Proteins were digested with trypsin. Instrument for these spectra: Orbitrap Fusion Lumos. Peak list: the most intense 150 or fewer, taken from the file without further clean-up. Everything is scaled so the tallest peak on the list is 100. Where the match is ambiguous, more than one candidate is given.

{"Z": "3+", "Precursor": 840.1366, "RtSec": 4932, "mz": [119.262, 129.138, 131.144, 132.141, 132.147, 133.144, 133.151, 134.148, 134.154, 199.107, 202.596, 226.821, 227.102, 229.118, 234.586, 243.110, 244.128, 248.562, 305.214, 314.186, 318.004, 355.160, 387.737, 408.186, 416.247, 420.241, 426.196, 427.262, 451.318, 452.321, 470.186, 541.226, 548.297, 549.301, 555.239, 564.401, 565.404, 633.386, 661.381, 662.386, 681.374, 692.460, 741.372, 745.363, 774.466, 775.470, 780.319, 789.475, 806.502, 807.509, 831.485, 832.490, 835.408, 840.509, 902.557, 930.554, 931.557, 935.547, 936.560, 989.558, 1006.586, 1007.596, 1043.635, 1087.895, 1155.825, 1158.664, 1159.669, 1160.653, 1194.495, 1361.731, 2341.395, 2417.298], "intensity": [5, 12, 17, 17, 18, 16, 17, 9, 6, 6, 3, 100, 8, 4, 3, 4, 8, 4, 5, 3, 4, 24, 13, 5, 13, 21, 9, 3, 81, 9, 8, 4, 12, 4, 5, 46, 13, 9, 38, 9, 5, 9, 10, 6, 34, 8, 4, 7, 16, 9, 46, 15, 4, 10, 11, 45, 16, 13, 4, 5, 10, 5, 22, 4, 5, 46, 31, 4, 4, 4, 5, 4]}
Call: (+304.21)-DQLLGVIDPEQAENQIK(+304.21)
Assignment confidence: 99%
Modifications: a TMTpro tag on the N-terminus and a TMTpro tag on K17
Theoretical neutral mass: 2517.3936 Da
Mass error: -2.2 ppm
Share of listed intensity explained: 76%
Cleavages seen: 14 of 16
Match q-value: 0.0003
Observed mass: 2517.388 Da
Order not fixed by the main ion series: P9-Q11
Matched peaks: 451.318 y1, 831.485 b5, 1158.664 b8, 564.401 y2, 930.554 b6, 661.381 b3, 774.466 b4, 1159.669 b8 isotope, 355.160 int. PEQ, 1043.635 b7, 420.241 b1, 132.147 reporter, 131.144 reporter, 132.141 reporter, 133.151 reporter, 931.557 b6 isotope, 806.502 y4, 133.144 reporter, 832.490 b5 isotope, 935.547 y5, 565.404 y2 isotope, 548.297 b2, 129.138 reporter, 902.557 a6, 1006.586 y6, 662.386 b3 isotope, 692.460 y3, 452.321 y1 isotope, 426.196 int. PEQA, 134.148 reporter, 807.509 y4 isotope, 633.386 a3, 470.186 int. DPEQ, 775.470 b4 isotope, 227.102 int. PE, 789.475 y4-NH3, 199.107 int. PE-CO, 134.154 reporter, 305.214 intact tag, 555.239 int. PEQAE, 1007.596 y6 isotope, 989.558 y6-NH3, 229.118 int. ID, 549.301 b2 isotope, 243.110 int. NQ